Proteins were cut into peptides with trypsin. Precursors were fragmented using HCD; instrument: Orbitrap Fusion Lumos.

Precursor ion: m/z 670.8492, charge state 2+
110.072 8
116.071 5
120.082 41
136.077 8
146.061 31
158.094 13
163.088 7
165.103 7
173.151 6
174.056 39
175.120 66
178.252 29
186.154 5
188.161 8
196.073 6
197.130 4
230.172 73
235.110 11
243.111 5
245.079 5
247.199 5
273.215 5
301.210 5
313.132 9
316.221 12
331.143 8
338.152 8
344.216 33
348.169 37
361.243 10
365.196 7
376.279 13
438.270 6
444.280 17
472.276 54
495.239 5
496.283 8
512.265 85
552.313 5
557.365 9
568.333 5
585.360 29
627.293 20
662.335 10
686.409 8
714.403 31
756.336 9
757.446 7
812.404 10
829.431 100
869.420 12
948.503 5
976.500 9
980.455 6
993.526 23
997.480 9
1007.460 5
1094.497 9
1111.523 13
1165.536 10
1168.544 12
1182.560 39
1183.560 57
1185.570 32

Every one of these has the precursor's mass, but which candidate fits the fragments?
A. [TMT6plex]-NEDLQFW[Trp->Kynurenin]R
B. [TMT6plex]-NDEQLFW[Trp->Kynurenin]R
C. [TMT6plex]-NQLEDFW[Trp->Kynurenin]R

Option C, [TMT6plex]-NQLEDFW[Trp->Kynurenin]R. b and y ion matches: 7 for A, 7 for B and 13 for C.

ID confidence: fairly confident
Explained peaks:
175.120	y1
365.196	y2
512.265	y3
627.293	y4
756.336	y5
869.420	y6
997.480	y7
344.216	b1
472.276	b2
585.360	b3
714.403	b4
829.431	b5
976.500	b6
158.094	y1-NH3
348.169	y2-NH3
495.239	y3-NH3
980.455	y7-NH3
568.333	b3-NH3
812.404	b5-NH3
316.221	a1
444.280	a2
557.365	a3
686.409	a4
948.503	a6
662.335	p-NH3++
245.079	int. ED
338.152	int. FW[Trp->Kynurenin]
120.082	immonium F
230.172	whole tag